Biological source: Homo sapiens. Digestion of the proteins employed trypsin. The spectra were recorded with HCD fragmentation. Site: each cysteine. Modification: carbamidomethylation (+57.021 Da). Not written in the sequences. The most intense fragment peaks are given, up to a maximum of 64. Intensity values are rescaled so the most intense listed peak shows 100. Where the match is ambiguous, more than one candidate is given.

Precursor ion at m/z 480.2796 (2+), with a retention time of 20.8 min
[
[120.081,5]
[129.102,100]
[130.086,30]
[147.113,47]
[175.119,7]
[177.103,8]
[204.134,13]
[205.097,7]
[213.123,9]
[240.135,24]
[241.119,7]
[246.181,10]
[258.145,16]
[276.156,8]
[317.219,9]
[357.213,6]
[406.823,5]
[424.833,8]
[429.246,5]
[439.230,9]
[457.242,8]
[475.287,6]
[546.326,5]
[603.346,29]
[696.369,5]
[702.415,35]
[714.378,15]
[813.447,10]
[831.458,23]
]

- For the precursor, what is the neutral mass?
  Mass (neutral) 958.545 Da, computed as (m/z − 1.00728) × 2.

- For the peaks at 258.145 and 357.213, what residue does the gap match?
  gap=99.068; residue=valine (V); residue mass=99.068

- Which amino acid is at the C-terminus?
  Lysine [K].

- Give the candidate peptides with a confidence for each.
  1. KEVGAGTAVK: confident

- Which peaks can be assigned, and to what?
  129.102  y1-H2O
130.086  y1-NH3
147.113  y1
240.135  b2-H2O
241.119  b2-NH3
246.181  y2
258.145  b2
317.219  y3
357.213  b3
475.287  y5
546.326  y6
603.346  y7
696.369  b8-H2O
702.415  y8
714.378  b8
813.447  b9
831.458  y9